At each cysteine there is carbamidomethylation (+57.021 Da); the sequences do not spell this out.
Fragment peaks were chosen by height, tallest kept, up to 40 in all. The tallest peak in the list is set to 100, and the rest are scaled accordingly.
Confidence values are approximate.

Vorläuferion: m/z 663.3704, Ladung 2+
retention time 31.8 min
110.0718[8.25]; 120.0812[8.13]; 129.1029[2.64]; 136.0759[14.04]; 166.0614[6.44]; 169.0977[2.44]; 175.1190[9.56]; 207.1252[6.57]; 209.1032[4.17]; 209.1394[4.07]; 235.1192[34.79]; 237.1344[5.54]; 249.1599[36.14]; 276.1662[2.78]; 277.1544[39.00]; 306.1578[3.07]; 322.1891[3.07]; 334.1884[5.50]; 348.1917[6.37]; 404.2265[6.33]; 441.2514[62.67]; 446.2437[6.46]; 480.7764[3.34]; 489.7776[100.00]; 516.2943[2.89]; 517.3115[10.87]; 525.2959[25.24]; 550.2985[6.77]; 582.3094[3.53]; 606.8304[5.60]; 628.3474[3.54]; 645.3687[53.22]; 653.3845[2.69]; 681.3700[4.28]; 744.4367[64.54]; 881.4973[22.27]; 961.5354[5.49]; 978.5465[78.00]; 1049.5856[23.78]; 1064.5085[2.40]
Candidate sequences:
1. LYAPHVQLQTR (prob. 99%)
Mods: none | Precursor mass error: +0.8 ppm | Share of listed intensity explained: 93% | Backbone bonds with an ion: 10 of 10 | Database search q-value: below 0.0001 | Protein's organism: Sordaria macrospora | Precursor neutral mass: 1324.726 Da
Peaks accounted for:
m/z 110.0718: Imm-H
m/z 136.0759: Imm-Y
m/z 169.0977: internal AP
m/z 175.1190: y1
m/z 207.1252: internal PH-CO
m/z 209.1394: internal HV-CO
m/z 235.1192: internal PH
m/z 237.1344: internal HV
m/z 249.1599: a2
m/z 276.1662: y2
m/z 277.1544: b2
m/z 306.1578: internal APH
m/z 334.1884: internal PHV
m/z 348.1917: b3
m/z 404.2265: y3
m/z 441.2514: y7^2+
m/z 480.7764: y8-H2O^2+
m/z 489.7776: y8^2+
m/z 516.2943: y9-H2O^2+
m/z 517.3115: y4
m/z 525.2959: y9^2+
m/z 582.3094: b5
m/z 606.8304: y10^2+
m/z 628.3474: y5-NH3
m/z 645.3687: y5
m/z 681.3700: b6
m/z 744.4367: y6
m/z 881.4973: y7
m/z 978.5465: y8
m/z 1049.5856: y9

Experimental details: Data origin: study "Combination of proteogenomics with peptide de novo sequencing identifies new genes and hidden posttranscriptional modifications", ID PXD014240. Organism: Sordaria macrospora. The sample: strain: R19027 (wild type); genotype: wild type; genome: PRJNA391581; material: mycelium; time: 7 days; medium: BMM liquid medium; method: trypsin digestion, pH 8. The digest was prepared with trypsin.